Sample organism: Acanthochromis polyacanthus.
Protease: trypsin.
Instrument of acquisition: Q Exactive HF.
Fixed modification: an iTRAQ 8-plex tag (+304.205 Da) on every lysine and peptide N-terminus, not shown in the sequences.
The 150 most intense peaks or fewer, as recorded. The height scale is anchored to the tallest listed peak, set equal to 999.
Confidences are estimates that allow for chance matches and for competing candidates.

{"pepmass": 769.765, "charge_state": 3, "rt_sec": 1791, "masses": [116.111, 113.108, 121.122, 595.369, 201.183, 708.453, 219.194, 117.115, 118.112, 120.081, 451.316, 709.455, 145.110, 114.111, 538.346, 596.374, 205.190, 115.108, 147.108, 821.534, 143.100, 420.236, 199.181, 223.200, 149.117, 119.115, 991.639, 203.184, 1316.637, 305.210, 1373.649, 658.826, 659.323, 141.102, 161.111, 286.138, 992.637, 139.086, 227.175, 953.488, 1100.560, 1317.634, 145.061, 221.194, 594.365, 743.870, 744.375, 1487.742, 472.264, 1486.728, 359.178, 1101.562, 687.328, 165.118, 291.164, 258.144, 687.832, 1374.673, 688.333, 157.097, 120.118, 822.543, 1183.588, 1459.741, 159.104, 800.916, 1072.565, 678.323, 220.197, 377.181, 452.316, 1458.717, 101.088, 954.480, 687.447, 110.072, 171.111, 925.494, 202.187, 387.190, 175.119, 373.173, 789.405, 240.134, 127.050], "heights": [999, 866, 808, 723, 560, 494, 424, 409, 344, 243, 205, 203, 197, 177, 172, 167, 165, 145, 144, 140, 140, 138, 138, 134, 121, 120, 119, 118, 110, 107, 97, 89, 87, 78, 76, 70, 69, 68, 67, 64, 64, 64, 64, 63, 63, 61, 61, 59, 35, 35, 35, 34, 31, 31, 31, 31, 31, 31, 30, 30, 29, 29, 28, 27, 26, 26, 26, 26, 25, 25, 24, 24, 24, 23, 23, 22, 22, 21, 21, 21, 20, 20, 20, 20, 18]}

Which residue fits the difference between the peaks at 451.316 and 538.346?
The gap equals 87.030 and corresponds to serine (S), which has a residue mass of 87.032.

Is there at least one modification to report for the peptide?
Yes. On the peptide: deamidation on N8.

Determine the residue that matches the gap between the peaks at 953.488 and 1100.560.
That is a gap of 147.072, so it matches phenylalanine (F) (residue mass 147.068).

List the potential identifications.
DRETFFTN[Deamidated]GLILGSK, probability 99%

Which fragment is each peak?
113.108: reporter, 114.111: reporter, 115.108: reporter, 116.111: reporter, 117.115: reporter, 118.112: reporter, 119.115: reporter, 120.118: reporter, 121.122: reporter, 127.050: int GS-H2O, 145.061: int GS, 171.111: int GL, 199.181: int LI-CO, 227.175: int LI, 240.134: int LGS-H2O, 258.144: int LGS, 286.138: int N[Deamidated]GL, 305.210: whole tag, 420.236: b(1), 451.316: y(1), 452.316: y(1) M+1, 538.346: y(2), 595.369: y(3), 596.374: y(3) M+1, 658.826: b(8)²⁺, 659.323: b(8)²⁺ M+1, 678.323: b(9)-H2O²⁺, 687.328: b(9)²⁺, 687.832: b(9)²⁺ M+1, 688.333: b(9)²⁺ M+2, 708.453: y(4), 709.455: y(4) M+1, 743.870: b(10)²⁺, 744.375: b(10)²⁺ M+1, 789.405: b(4)-NH3, 821.534: y(5), 822.543: y(5) M+1, 925.494: a(5), 953.488: b(5), 991.639: y(7), 992.637: y(7) M+1, 1072.565: a(6), 1100.560: b(6), 1101.562: b(6) M+1, 1183.588: b(7)-H2O, 1316.637: b(8), 1317.634: b(8) M+1, 1373.649: b(9), 1486.728: b(10), 1487.742: b(10) M+1